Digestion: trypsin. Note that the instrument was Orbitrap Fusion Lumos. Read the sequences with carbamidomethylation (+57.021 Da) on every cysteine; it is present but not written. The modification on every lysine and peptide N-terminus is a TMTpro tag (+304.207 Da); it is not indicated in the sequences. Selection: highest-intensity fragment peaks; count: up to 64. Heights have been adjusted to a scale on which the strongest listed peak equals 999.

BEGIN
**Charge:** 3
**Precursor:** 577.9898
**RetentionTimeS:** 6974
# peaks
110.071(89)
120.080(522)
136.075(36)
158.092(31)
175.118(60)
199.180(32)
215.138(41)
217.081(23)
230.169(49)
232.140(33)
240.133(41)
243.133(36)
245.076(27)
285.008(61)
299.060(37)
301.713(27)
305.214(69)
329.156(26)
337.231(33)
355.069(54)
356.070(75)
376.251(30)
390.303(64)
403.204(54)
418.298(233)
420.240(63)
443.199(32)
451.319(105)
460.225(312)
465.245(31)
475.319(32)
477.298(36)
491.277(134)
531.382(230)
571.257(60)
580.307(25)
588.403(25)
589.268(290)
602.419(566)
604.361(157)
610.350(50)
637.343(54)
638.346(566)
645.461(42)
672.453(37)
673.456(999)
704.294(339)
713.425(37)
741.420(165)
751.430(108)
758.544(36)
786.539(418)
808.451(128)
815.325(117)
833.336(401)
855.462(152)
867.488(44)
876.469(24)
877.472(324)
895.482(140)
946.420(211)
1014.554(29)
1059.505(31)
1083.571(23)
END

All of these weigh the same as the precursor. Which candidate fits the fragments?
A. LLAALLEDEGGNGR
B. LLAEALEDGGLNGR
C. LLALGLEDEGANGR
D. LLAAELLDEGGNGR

The answer is LLAALLEDEGGNGR, option A. Matched b and y ions by option: 14 for A, 5 for B, 5 for C and 11 for D.

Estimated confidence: almost certain
Peak labels: 158.092 [y1-NH3] | 175.118 [y1] | 215.138 [internal LE-CO] | 217.081 [internal ED-CO] | 232.140 [y2] | 243.133 [internal LE] | 245.076 [internal ED] | 305.214 [intact tag] | 329.156 [y3-NH3] | 390.303 [a1] | 403.204 [y4] | 418.298 [b1] | 443.199 [y5-NH3] | 460.225 [y5] | 531.382 [b2] | 571.257 [y6-H2O] | 589.268 [y6] | 602.419 [b3] | 645.461 [a4] | 673.456 [b4] | 704.294 [y7] | 758.544 [a5] | 786.539 [b5] | 815.325 [y8-H2O] | 833.336 [y8] | 946.420 [y9] | 1059.505 [y10]